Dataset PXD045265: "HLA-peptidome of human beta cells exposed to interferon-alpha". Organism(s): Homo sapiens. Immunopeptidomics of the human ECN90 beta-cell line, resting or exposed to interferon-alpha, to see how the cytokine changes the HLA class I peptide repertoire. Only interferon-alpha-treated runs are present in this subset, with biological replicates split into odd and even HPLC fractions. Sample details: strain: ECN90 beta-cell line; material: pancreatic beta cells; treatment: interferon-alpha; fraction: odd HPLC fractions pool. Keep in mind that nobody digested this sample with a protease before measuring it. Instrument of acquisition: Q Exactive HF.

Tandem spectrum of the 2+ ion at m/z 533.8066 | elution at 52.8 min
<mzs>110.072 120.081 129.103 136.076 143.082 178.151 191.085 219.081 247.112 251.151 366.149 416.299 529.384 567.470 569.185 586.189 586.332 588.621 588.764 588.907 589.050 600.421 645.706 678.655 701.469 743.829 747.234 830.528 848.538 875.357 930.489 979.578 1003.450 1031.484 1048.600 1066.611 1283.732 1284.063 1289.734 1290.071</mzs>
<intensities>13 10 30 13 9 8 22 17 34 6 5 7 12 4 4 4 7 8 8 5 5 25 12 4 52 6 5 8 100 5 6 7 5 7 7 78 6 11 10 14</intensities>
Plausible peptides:
- SMFTAILRK (high, 99%)
Molecular formula: C48H83N13O12S
Precursor error: -1.7 ppm
Matched intensity: 62%
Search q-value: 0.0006
Protein's organism: Homo sapiens
Neutral mass: 1065.599 Da
Residues the ladder does not order: L7-K9
Fragment matches: 120.081 (immonium F); 129.103 (y1-H2O); 191.085 (a2); 219.081 (b2); 366.149 (b3); 416.299 (y3); 529.384 (y4); 600.421 (y5); 701.469 (y6); 830.528 (y7-H2O); 848.538 (y7); 979.578 (y8); 1066.611 (parent)